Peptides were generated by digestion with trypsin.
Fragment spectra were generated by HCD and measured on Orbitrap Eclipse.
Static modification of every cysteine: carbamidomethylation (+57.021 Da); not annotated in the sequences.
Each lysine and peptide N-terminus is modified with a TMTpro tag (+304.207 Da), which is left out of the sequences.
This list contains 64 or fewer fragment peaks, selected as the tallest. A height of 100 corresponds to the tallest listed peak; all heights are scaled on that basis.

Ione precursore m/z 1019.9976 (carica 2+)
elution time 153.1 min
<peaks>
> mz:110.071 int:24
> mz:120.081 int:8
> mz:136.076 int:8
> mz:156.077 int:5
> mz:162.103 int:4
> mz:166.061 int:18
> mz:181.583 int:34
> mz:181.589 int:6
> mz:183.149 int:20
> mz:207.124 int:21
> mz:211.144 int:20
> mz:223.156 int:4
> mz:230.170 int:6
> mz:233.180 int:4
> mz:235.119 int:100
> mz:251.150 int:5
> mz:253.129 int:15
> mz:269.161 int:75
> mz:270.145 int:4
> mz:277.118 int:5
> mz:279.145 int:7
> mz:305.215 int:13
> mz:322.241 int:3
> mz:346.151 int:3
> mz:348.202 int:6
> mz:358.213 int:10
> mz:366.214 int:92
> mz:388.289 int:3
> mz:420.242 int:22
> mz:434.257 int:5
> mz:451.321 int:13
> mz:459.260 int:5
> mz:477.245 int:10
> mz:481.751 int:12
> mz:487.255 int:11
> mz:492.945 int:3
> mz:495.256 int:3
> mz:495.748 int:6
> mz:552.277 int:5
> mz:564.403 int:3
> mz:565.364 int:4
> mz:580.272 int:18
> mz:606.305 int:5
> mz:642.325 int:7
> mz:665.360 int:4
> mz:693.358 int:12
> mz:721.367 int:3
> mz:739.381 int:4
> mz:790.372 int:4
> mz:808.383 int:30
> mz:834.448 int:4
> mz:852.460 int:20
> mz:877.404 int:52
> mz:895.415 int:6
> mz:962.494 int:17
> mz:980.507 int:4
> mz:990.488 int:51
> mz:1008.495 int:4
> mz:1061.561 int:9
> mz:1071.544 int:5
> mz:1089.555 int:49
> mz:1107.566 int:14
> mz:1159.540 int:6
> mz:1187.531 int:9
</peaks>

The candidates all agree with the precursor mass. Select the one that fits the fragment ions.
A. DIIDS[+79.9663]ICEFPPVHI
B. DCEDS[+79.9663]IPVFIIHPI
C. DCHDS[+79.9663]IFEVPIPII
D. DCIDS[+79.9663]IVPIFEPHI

Best fit: D
Matched fragment ions of the b and y series: 2 for A, 3 for B, 2 for C and 10 for D.

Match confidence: 99%
What each peak is: 269.161 is y2 +HI, 366.214 is y3 +P, 495.256 is y4 +E, 642.325 is y5 +F, 852.460 is y7 +PI, 420.242 is b1 +D, 580.272 is b2 +C, 693.358 is b3 +I, 808.383 is b4 +D, 1187.531 is b7 +S[+79.9663]IV, 251.150 is y2-H2O, 348.202 is y3-H2O, 477.245 is y4-H2O, 834.448 is y7-H2O, 721.367 is y12-H2O++, 790.372 is b4-H2O, 877.404 is b5-H3PO4, 990.488 is b6-H3PO4, 1089.555 is b7-H3PO4, 552.277 is a2, 665.360 is a3, 1159.540 is a7, 183.149 is internal-PI-CO, 207.124 is internal-PH-CO, 211.144 is internal-PI, 235.119 is internal-PH, 277.118 is internal-FE, 358.213 is internal-PIF, 487.255 is internal-PIFE, 110.071 is imm. H, 120.081 is imm. F, 305.215 is cleaved tag